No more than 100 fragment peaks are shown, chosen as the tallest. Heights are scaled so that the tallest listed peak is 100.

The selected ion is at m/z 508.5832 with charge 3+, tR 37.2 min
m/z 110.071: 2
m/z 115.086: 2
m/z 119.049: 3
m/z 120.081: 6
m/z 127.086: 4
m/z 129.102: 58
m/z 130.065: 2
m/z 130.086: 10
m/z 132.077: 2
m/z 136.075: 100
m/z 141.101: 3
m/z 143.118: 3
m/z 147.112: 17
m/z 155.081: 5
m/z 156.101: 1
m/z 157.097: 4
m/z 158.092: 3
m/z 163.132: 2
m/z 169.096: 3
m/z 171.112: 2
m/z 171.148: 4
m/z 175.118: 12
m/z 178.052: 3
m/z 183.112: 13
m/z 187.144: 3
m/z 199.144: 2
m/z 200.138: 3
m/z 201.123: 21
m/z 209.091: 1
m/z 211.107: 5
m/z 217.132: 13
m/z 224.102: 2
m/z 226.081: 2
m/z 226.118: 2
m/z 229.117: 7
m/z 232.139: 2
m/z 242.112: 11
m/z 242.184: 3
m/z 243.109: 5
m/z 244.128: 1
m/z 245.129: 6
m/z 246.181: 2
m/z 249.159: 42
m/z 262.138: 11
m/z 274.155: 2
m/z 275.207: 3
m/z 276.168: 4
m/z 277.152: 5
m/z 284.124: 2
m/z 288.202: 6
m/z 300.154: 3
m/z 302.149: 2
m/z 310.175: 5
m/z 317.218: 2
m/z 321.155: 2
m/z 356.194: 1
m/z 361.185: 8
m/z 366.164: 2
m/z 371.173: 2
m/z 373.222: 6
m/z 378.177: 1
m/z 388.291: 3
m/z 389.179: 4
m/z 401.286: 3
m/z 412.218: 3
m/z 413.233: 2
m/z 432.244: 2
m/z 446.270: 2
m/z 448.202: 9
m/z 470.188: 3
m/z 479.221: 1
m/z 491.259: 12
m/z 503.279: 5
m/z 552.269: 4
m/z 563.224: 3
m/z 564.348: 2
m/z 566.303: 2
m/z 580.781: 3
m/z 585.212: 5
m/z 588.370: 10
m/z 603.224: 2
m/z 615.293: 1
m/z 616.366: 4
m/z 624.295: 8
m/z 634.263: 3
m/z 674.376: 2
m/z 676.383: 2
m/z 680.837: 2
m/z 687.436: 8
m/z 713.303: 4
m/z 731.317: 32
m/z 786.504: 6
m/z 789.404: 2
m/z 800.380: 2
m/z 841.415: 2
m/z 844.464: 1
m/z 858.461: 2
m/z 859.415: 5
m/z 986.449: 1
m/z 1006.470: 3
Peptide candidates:
* YLSGPFKPADGEDK, 99%
PTMs: none; Chemical formula: C69H102N16O23; Calculated mass: 1522.7304 Da; Matched intensity: 69%; Bond coverage: 12 of 13; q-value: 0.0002; Source protein: DUF5666 domain-containing protein (NITMOv2_4586, A0A0K2GJD1); Protein positions: 123-136; Protein's organism: Nitrospira moscoviensis; Stretches of unproven order: G11-E12
Explained peaks: y1 at 147.112, y2 at 262.138, y4 at 448.202, y5 at 563.224, y6 at 634.263, y7 at 731.317, y7^2 at 366.164, y8 at 859.415, y9 at 1006.470, y10^2 at 552.269, y11^2 at 580.781, y12^2 at 624.295, y13^2 at 680.837, b2 at 277.152, y1-H2O at 129.102, y1-NH3 at 130.086, y2-H2O at 244.128, y7-H2O at 713.303, y12-H2O^2 at 615.293, a2 at 249.159, int. GP-CO at 127.086, int. PA-CO at 141.101, int. GP at 155.081, int. PA at 169.096, int. LS-H2O at 183.112, int. LS at 201.123, int. PF-CO at 217.132, int. SGP-H2O at 224.102, int. SGP at 242.112, int. PF at 245.129, int. FK at 276.168, int. PAD at 284.124, int. GPF at 302.149, int. PFK at 373.222, int. SGPF at 389.179, int. KPAD at 412.218, int. PADGE at 470.188, int. PADGED at 585.212, F immonium at 120.081, Y immonium at 136.075

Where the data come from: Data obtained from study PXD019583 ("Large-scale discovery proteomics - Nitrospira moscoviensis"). Sample organism: Nitrospira moscoviensis. Sample conditions: run type: fraction series; strain: M-1; genome: NZ_CP011801.1; material: cells; medium: NOB mineral salts medium with nitrite; setting: membrane bioreactor, steady state; extract: soluble protein fraction, high pH reversed-phase fractionated; fraction: high pH fraction 3. The digesting enzyme was trypsin. Acquisition was done on Q Exactive.